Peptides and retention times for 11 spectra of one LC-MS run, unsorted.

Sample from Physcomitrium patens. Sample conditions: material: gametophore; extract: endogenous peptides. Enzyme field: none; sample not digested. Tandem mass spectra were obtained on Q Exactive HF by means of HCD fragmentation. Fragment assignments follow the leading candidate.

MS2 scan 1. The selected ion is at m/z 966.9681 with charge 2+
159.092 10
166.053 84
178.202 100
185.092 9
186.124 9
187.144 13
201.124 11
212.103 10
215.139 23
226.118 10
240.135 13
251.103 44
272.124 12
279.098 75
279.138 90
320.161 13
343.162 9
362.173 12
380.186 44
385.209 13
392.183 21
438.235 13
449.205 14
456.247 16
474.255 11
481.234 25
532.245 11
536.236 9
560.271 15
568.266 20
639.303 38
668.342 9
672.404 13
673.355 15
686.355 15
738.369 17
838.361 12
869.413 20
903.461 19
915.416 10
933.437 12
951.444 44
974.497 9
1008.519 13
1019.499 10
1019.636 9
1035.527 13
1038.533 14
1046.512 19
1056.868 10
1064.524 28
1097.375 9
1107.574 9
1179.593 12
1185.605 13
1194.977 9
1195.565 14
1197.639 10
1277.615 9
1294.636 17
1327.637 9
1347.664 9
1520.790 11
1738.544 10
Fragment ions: y1 at 166.053; y2-64 at 215.139; a2 at 251.103; b2 at 279.098; y2 at 279.138; y3-18 at 362.173; y3 at 380.186; b3 at 392.183; b4 at 449.205; y4 at 481.234; b5 at 536.236; y5 at 568.266; y6 at 639.303; y7 at 738.369; b8 at 838.361; y8 at 869.413; b9-18 at 933.437; b9 at 951.444; b10-18 at 1046.512; b10 at 1064.524; b11 at 1195.565; b12-17 at 1277.615; b12 at 1294.636; b13-18 at 1347.664
Best match: DYIGSSTNLIMVASTTLM(+15.99)
How sure: 0.99
Next best: n/a
RT (min): 68.1

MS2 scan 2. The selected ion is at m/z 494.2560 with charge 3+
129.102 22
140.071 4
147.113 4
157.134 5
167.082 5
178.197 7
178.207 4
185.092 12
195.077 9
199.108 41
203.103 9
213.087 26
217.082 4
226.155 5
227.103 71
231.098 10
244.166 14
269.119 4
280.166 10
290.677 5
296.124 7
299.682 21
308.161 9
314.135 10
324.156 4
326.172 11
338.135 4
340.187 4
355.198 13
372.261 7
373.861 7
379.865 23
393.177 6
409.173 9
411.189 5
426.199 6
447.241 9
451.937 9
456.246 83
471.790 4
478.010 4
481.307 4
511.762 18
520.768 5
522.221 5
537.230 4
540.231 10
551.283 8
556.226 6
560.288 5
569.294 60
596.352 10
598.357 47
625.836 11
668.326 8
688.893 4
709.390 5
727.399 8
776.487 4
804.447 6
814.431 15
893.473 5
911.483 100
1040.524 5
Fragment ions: y1-18 at 129.102; y1 at 147.113; PS-18 internal at 167.082; PS internal at 185.092; PE-28 internal at 199.108; a2 at 203.103; b2-18 at 213.087; SE internal at 217.082; y2-18 at 226.155; PE internal at 227.103; b2 at 231.098; y2 at 244.166; y5-18^2 at 290.677; EPS-18 internal at 296.124; y5^2 at 299.682; EPS internal at 314.135; PEP internal at 324.156; b3-18 at 326.172; LPE internal at 340.187; y6-18^2 at 355.198; y3 at 372.261; y10^3 at 379.865; PEPS internal at 411.189; y8-18^2 at 447.241; y8^2 at 456.246; y9-18^2 at 511.762; y9^2 at 520.768; PEPSE internal at 540.231; y10-18^2 at 560.288; y10^2 at 569.294; y5 at 598.357; y11^2 at 625.836; PSEPEK internal at 668.326; y6-18 at 709.390; y6 at 727.399; y7 at 814.431; y8-18 at 893.473; y8 at 911.483; y9 at 1040.524
Best match: ETLPEPSEPEKPK
How sure: 0.99
Next best: n/a
RT (min): 19.6

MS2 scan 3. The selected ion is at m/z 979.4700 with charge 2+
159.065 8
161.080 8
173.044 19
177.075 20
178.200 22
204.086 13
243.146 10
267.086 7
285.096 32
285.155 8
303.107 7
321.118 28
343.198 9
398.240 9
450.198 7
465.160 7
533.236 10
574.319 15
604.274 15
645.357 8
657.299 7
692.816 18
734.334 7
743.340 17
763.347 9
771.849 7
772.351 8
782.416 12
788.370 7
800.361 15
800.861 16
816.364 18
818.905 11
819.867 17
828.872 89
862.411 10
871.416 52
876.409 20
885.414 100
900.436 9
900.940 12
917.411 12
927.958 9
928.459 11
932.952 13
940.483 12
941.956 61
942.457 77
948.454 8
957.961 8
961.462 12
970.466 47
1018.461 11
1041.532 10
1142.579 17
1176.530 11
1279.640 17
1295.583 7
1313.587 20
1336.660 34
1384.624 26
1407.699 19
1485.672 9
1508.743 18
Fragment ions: GGGL internal at 285.155; b5 at 450.198; b6-18 at 533.236; y7 at 574.319; b7-18 at 604.274; y8 at 645.357; b14^2 at 657.299; b15^2 at 692.816; b16-18^2 at 734.334; b16^2 at 743.340; b17^2 at 771.849; b17^2 isotope at 772.351; y9 at 782.416; a9 at 788.370; b18^2 at 800.361; b18^2 isotope at 800.861; b9 at 816.364; y19^2 at 818.905; b19-18^2 at 819.867; b19^2 at 828.872; b20-18^2 at 876.409; b20^2 at 885.414; y20^2 at 900.436; y20^2 isotope at 900.940; b10 at 917.411; b21-18^2 at 932.952; y11 at 940.483; b21^2 at 941.956; b21^2 isotope at 942.457; precursor-18^2 at 970.466; b11 at 1018.461; y12 at 1041.532; y13 at 1142.579; b13 at 1176.530; y14 at 1279.640; b14-18 at 1295.583; b14 at 1313.587; y15 at 1336.660; b15 at 1384.624; y16 at 1407.699; b16 at 1485.672; y17 at 1508.743
Best match: TGYGATAGHTTGTHATGGGLLG
How sure: 0.99
Next best: n/a
RT (min): 27.5

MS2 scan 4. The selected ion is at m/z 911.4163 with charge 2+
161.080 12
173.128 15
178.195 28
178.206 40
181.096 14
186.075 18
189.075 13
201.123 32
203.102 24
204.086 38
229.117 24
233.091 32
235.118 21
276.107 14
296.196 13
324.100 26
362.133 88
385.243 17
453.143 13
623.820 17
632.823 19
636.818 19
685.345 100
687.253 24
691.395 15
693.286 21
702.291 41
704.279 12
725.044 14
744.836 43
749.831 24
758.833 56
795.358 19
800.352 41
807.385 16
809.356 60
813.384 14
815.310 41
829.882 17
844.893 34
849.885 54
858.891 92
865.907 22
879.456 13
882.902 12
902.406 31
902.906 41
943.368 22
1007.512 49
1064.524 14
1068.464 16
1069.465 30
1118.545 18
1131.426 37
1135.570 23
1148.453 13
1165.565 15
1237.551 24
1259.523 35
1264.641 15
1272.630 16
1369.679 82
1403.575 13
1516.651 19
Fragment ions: b13-18^2 at 693.286; b13^2 at 702.291; b14-18^2 at 749.831; b14^2 at 758.833; b15-18^2 at 800.352; b15^2 at 809.356; b7 at 815.310; y16^2 at 829.882; b16-18^2 at 849.885; b16^2 at 858.891; y8 at 879.456; precursor-18^2 at 902.406; precursor-17^2 at 902.906; b9 at 943.368; y10 at 1007.512; b13 at 1403.575; b14 at 1516.651
Best match: YCEPHQGAGM(+15.99)KGQITVS
How sure: 0.85
Next best: YCEPHGQAGM(+15.99)KGQITVS (confidence 0.15)
These differ by one swap of neighbours.
RT (min): 26.0

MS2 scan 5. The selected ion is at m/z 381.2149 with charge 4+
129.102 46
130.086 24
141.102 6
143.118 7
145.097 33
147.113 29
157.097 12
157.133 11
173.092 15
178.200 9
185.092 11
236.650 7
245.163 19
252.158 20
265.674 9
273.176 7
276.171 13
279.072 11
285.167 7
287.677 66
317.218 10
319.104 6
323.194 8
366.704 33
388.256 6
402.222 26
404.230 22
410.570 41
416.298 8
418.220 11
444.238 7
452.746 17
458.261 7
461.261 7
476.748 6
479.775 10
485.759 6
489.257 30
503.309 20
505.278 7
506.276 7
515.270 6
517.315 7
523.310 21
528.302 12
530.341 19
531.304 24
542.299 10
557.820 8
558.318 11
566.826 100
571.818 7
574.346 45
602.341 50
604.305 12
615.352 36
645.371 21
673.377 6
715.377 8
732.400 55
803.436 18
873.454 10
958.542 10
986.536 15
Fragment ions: y1-18 at 129.102; y1-17 at 130.086; y1 at 147.113; y4^2 at 265.674; b2 at 276.171; y6^2 at 366.704; y7^2 at 402.222; b3 at 404.230; y3 at 416.298; y8-17^2 at 444.238; y8^2 at 452.746; b4 at 517.315; y4 at 530.341; y5 at 645.371; y6-17 at 715.377; y6 at 732.400; y7 at 803.436
Best match: FKQITTASDNLRK
How sure: 0.99
Next best: n/a
Probably mixed in: AGRFGLAPSANRKSTAGLK, charge 5, m/z 381.22; its peaks: b3 at 285.167; y3 at 317.218; y4 at 388.256; b5 at 489.257; b6 at 602.341; b7 at 673.377
RT (min): 17.4

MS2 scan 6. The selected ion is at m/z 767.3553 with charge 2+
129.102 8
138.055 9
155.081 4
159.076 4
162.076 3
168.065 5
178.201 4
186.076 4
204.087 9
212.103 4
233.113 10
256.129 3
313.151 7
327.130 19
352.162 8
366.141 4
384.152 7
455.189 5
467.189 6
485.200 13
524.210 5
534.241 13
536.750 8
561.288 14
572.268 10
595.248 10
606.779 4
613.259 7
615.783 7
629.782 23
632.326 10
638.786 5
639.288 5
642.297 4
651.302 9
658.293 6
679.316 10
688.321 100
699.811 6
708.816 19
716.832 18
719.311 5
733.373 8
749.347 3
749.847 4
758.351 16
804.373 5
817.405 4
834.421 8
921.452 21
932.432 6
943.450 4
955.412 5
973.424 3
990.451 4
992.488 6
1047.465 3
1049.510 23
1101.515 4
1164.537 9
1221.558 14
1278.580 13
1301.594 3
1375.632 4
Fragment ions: GP internal at 155.081; b2 at 159.076; GPG internal at 212.103; y2 at 233.113; b3 at 256.129; b4 at 313.151; PGGD internal at 327.130; b5-18 at 352.162; PGGDG internal at 384.152; PGGDGA internal at 455.189; b6-18 at 467.189; b6 at 485.200; b7-18 at 524.210; y5 at 561.288; b8-18 at 595.248; b14-18^2 at 606.779; b8 at 613.259; b14^2 at 615.783; y6 at 632.326; b15-18^2 at 642.297; b15^2 at 651.302; y15-18^2 at 679.316; y15^2 at 688.321; b16-18^2 at 699.811; b16^2 at 708.816; y16^2 at 716.832; y7 at 733.373; precursor-18^2 at 758.351; y8 at 834.421; y9 at 921.452; b12-18 at 955.412; b12 at 973.424; y10 at 992.488; y11 at 1049.510; b13 at 1101.515; y12 at 1164.537; y13 at 1221.558; y14 at 1278.580; b15 at 1301.594; y15 at 1375.632
Best match: TGPGGDGASTTAKEADV
How sure: 0.99
Next best: n/a
RT (min): 16.5

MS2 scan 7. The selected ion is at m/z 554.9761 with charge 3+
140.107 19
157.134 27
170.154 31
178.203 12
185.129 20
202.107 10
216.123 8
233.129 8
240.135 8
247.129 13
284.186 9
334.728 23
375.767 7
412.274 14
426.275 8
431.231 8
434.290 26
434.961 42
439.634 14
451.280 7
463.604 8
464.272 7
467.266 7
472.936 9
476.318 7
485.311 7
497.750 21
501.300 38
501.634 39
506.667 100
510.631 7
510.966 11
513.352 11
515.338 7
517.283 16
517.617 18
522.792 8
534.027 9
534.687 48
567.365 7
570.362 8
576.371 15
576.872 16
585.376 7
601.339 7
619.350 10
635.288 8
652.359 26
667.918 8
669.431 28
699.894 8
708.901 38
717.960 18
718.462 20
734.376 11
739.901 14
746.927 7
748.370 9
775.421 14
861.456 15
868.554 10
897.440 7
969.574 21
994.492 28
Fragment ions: a2 at 157.134; b2 at 185.129; y2 at 247.129; EKKV internal at 485.311; y8^2 at 497.750; y13^3 at 517.283; y13^3 isotope at 517.617; b9^2 at 522.792; b5 at 570.362; y5-18 at 601.339; y5 at 619.350; PYDMK internal at 635.288; b11^2 at 652.359; b6 at 669.431; b12-18^2 at 699.894; b12^2 at 708.901; y6 at 734.376; y12^2 at 739.901; PYDMKL internal at 748.370; y13^2 at 775.421; y7 at 897.440; y8 at 994.492
Best match: LAEKKVPYDMKLID
How sure: 0.99
Next best: n/a
RT (min): 39.9

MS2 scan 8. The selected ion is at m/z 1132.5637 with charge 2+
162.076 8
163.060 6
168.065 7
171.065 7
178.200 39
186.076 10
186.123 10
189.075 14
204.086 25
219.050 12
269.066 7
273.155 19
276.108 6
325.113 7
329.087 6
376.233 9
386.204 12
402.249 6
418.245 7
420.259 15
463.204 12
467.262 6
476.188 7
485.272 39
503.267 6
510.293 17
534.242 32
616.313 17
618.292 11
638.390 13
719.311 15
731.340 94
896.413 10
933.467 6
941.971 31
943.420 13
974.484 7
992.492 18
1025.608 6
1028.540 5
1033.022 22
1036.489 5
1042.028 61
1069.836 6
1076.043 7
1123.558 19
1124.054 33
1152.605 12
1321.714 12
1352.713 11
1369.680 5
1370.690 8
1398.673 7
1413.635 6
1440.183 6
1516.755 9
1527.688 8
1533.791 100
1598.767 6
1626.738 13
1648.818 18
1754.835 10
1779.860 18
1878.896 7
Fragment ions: GK internal at 186.123; SGK internal at 273.155; b4 at 386.204; b5-18 at 467.262; b5 at 485.272; y4 at 510.293; b6 at 616.313; y5 at 638.390; b7 at 731.340; b17^2 at 941.971; b9 at 943.420; b18^2 at 992.492; b19-18^2 at 1033.022; b19^2 at 1042.028; y19^2 at 1076.043; precursor-18^2 at 1123.558; precursor-17^2 at 1124.054; y11 at 1321.714; b13 at 1413.635; y13-17 at 1516.755; b14 at 1527.688; y13 at 1533.791; b15 at 1626.738; y14 at 1648.818; b16 at 1754.835; y15 at 1779.860
Best match: (+42.01)-ASGKVMDPDNLNENVKKTVY
How sure: 0.99
Next best: n/a
RT (min): 43.3

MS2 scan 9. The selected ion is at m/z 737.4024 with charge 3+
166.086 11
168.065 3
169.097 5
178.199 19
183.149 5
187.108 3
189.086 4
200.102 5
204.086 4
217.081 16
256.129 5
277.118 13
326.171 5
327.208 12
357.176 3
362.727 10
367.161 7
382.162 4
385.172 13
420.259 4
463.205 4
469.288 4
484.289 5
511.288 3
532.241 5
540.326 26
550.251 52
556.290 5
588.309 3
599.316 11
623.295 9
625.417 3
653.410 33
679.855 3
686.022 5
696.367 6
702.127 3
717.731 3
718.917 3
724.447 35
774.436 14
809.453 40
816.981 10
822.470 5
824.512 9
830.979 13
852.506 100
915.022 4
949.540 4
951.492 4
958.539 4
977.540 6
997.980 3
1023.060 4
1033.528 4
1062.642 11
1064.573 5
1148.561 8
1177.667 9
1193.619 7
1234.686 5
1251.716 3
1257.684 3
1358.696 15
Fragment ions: y1 at 166.086; PA internal at 169.097; SE-28 internal at 189.086; AQ internal at 200.102; SE internal at 217.081; PAS internal at 256.129; y2-18 at 277.118; PID internal at 326.171; b6^2 at 327.208; b7^2 at 362.727; y3 at 382.162; PASE internal at 385.172; b4 at 469.288; PIDGK internal at 511.288; y5-18 at 532.241; b5 at 540.326; y5 at 550.251; a6 at 625.417; b6 at 653.410; y13^2 at 679.855; b7 at 724.447; b15^2 at 774.436; b16-17^2 at 822.470; a8 at 824.512; b16^2 at 830.979; b8 at 852.506; b18^2 at 915.022; b19^2 at 958.539; b20^2 at 1023.060; y10 at 1033.528; b10 at 1062.642; y11 at 1148.561; b11 at 1177.667; b12 at 1234.686; y13 at 1358.696
Best match: RVVNALAQPIDGKGQIPASEF
How sure: 0.99
Next best: n/a
RT (min): 50.6

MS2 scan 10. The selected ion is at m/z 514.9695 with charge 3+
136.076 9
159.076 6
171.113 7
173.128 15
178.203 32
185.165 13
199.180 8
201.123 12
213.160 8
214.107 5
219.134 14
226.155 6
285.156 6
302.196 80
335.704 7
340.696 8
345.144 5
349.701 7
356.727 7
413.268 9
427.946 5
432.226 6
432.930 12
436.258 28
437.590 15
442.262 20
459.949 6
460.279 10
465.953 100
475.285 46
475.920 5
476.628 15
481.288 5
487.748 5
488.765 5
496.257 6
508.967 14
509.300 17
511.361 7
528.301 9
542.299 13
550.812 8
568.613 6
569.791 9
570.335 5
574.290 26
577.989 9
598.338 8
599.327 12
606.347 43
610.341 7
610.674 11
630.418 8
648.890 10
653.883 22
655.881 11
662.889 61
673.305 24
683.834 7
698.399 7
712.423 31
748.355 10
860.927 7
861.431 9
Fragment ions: a2 at 159.076; y2-18 at 201.123; y2 at 219.134; b7-18^2 at 340.696; b7^2 at 349.701; y14^3 at 476.628; precursor-18^3 at 508.967; precursor-17^3 at 509.300; b11^2 at 542.299; b6 at 599.327; b12^2 at 606.347; y6 at 630.418; b13-18^2 at 653.883; b13^2 at 662.889; b7 at 698.399; b14^2 at 712.423
Best match: DAARGKVSQGIKLVT
How sure: 0.99
Next best: n/a
RT (min): 27.7

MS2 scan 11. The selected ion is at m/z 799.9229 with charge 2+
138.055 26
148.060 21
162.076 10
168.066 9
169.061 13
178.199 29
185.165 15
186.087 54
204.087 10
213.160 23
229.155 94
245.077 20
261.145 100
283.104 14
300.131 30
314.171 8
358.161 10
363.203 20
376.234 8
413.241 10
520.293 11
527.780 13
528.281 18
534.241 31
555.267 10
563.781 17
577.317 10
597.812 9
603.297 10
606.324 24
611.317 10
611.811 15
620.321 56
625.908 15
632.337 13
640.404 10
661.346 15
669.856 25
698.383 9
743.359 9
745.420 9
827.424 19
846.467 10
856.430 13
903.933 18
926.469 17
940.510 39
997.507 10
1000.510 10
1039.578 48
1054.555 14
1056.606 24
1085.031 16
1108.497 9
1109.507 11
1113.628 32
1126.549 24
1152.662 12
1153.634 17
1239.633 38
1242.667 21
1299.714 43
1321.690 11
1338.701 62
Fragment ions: y1 at 148.060; b2-17 at 169.061; LV-28 internal at 185.165; b2 at 186.087; LV internal at 213.160; y2 at 261.145; b3-17 at 283.104; b3 at 300.131; AEL internal at 314.171; VAEL internal at 413.241; PGSSAK internal at 528.281; b12-17^2 at 555.267; b12^2 at 563.781; b13-18^2 at 611.317; b13-17^2 at 611.811; b13^2 at 620.321; b14-17^2 at 661.346; b14^2 at 669.856; y14-18^2 at 698.383; b10 at 926.469; b11 at 997.507; b12 at 1126.549; b13 at 1239.633; y13 at 1299.714; b14 at 1338.701
Best match: GQNPGSSAKVAELVLE
How sure: 0.99
Next best: n/a
RT (min): 50.5